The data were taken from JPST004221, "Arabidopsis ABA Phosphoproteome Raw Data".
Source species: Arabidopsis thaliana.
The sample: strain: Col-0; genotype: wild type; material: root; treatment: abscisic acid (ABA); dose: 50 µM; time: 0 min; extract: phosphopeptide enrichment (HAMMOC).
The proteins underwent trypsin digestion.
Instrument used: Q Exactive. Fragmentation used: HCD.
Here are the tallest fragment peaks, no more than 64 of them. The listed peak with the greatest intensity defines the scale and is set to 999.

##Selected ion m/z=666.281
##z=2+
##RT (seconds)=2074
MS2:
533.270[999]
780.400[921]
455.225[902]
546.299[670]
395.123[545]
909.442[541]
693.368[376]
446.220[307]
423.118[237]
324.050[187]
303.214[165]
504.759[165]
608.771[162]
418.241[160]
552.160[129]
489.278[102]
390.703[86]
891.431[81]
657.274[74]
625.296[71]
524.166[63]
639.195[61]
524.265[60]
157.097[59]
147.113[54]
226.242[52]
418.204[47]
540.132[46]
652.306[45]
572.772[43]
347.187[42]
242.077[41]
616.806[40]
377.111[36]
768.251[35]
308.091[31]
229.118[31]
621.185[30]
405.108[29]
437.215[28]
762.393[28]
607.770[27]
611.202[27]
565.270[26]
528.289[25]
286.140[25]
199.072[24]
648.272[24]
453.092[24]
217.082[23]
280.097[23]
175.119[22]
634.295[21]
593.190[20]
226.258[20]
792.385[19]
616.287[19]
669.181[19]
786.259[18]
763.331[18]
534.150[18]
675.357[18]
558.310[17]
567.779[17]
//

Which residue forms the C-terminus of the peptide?
K = lysine.

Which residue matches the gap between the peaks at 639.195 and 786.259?
Spacing 147.064 -> phenylalanine (F), residue mass 147.068.

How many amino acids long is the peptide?
It contains 12 residues.

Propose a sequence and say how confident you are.
* DC[+47.9847]GVESFGADRK: highly likely

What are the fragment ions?
| m/z | ion |
|---|---|
| 147.113 | y1 |
| 303.214 | y2 |
| 418.241 | y3 |
| 489.278 | y4 |
| 546.299 | y5 |
| 693.368 | y6 |
| 347.187 | y6 2+ |
| 780.400 | y7 |
| 390.703 | y7 2+ |
| 909.442 | y8 |
| 455.225 | y8 2+ |
| 504.759 | y9 2+ |
| 533.270 | y10 2+ |
| 608.771 | y11 2+ |
| 324.050 | b3 |
| 423.118 | b4 |
| 552.160 | b5 |
| 639.195 | b6 |
| 786.259 | b7 |
| 528.289 | y5-H2O |
| 675.357 | y6-H2O |
| 762.393 | y7-H2O |
| 891.431 | y8-H2O |
| 446.220 | y8-H2O 2+ |
| 524.265 | y10-H2O 2+ |
| 405.108 | b4-H2O |
| 534.150 | b5-H2O |
| 621.185 | b6-H2O |
| 768.251 | b7-H2O |
| 395.123 | a4 |
| 524.166 | a5 |
| 611.202 | a6 |
| 657.274 | p-H2O 2+ |
| 157.097 | internal GV |
| 199.072 | internal ES-H2O |
| 217.082 | internal ES |
| 229.118 | internal VE |
| 286.140 | internal GVE |
| 308.091 | internal C[+47.9847]GV |

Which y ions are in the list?
y1, y2, y3, y4, y5, y6, y7, y8, y9, y10 and y11.

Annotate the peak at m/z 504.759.
The peak at m/z 504.759 is the ion y9 2+, which here means the last 9 residues (VESFGADRK), charge 2+.

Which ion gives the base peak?
The signal at m/z 533.270 corresponds to y10 2+, namely the last 10 residues (GVESFGADRK), charge 2+.

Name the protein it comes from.
Pyruvate dehydrogenase E1 component subunit alpha-2, mitochondrial (IAR4, Q8H1Y0), residues 375 to 386 (not unique: other genes encoding it, 2).